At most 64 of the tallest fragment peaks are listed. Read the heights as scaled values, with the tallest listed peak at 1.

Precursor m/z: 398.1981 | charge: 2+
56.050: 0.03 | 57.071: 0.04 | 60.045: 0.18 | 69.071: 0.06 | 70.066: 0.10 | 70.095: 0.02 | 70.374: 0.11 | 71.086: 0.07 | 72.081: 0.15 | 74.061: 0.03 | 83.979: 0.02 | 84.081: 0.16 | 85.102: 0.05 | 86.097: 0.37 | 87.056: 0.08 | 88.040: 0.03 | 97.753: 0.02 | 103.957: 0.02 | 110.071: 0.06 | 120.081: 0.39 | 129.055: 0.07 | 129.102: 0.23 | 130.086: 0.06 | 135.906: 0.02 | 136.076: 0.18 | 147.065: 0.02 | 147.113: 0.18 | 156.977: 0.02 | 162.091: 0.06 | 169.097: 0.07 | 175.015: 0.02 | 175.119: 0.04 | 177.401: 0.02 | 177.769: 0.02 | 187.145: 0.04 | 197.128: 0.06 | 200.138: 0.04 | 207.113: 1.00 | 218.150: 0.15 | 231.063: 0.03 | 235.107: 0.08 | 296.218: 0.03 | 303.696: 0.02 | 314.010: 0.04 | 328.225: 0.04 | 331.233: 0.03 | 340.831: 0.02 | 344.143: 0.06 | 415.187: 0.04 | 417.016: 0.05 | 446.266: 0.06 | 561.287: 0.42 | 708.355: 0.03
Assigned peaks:
  60.045 a1+
  84.081 Imm-K-NH3
  86.097 Imm-L/I
  88.040 Imm-D
  120.081 Imm-F
  129.102 y1-H2O+
  130.086 y1-NH3+
  147.113 y1+
  200.138 y2-H2O+
  207.113 a2+
  218.150 y2+
  231.063 internal-DD
  235.107 b2+
  331.233 y3+
  344.143 internal-DDI
  561.287 y5+
  708.355 y6+
Peptide matches:
1. SFDDIAK (99%)
Mods: none
Chemical formula: C35H54N8O13
Calculated monoisotopic mass: 794.3810 Da
Precursor error: +0.8 ppm
Matched intensity: 66%
Bonds covered: 5 of 6
Neutral mass: 794.382 Da
Order not fixed by the main ion series: none

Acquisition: The specimen is from Flavobacterium johnsoniae. Sample details: strain: CJ1827 (streptomycin-resistant derivative of ATCC 17061); material: cell lysate; medium: Casitone Yeast Extract (CYE); extract: anti-GFP co-immunoprecipitation after DSSO cross-linking. The proteins were cleaved with trypsin. Source instrument: Q Exactive Plus. The peak lists were processed by MaxQuant, which moves fragments of known charge to their 1+ m/z.